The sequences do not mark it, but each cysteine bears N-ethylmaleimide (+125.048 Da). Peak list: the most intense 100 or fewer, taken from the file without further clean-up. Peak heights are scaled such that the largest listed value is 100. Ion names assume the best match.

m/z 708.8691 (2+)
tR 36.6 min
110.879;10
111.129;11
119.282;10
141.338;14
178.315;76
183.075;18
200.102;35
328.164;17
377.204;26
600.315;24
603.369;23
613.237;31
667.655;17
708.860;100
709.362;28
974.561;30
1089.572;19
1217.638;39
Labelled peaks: 377.204 [y3]; 603.369 [y5]; 974.561 [y10]; 1089.572 [y11]; 1217.638 [y12]; 200.102 [b2]; 328.164 [b3]; 600.315 [y12-H2O^2]; 183.075 [b2-NH3]
Interpretation: AQQDGSGAVIITEK
Confidence in the match: highly likely, 90%
Mods: none
Theoretical neutral mass: 1415.7256 Da
Precursor mass error: -1.4 ppm
Intensity explained: 44%
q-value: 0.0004
Precursor neutral mass: 1415.724 Da

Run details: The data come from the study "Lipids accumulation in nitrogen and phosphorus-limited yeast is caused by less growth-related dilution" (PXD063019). The study's record names Yarrowia lipolytica and Rhodotorula toruloides. Sample conditions: strain: IFO0880; material: cells; method: label-free data-dependent acquisition, Orbitrap Fusion Lumos. Proteolysis: trypsin. Fragmented using HCD.